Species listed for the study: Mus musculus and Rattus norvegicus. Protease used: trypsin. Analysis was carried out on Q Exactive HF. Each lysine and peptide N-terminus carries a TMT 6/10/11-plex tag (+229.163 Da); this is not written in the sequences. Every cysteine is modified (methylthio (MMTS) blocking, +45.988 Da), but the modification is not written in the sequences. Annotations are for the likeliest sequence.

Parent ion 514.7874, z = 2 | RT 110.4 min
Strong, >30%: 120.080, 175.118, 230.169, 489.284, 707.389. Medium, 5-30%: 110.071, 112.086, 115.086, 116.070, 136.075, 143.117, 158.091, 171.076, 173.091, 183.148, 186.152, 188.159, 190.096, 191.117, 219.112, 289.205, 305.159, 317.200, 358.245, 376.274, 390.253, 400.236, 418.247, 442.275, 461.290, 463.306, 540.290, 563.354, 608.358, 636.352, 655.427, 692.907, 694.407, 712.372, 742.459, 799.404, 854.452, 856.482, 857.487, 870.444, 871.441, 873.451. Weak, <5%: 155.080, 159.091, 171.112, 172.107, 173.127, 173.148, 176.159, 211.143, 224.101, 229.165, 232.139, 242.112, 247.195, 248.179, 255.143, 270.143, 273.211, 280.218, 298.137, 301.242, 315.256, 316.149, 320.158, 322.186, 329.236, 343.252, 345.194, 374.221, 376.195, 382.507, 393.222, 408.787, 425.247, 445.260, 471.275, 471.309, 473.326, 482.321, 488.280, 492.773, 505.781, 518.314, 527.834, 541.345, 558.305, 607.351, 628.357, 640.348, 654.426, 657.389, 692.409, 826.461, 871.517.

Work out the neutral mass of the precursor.
1027.560 Da, calculated as (m/z − 1.00728) × 2.

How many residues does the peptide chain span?
7 residues.

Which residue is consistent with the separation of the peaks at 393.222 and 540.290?
The gap equals 147.068 and corresponds to phenylalanine (F), which has a residue mass of 147.068.

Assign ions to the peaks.
175.12: y1 +R; 322.19: y2 +F; 393.22: y3 +A; 540.29: y4 +F; 712.37: y6 +TA; 317.20: b1 +S; 418.25: b2 +T; 489.28: b3 +A; 636.35: b4 +F; 707.39: b5 +A; 854.45: b6 +F; 158.09: y1-NH3; 305.16: y2-NH3; 376.20: y3-NH3; 400.24: b2-H2O; 471.28: b3-H2O; 289.21: a1; 390.25: a2; 461.29: a3; 608.36: a4; 826.46: a6; 505.78: p-H2O++; 155.08: int(TA-H2O); 173.09: int(TA); 191.12: int(AF-CO); 219.11: int(AF); 320.16: int(TAF); 112.09: immonium R-NH3; 120.08: immonium F; 230.17: intact tag

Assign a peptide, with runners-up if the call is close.
STAFAFR [99%]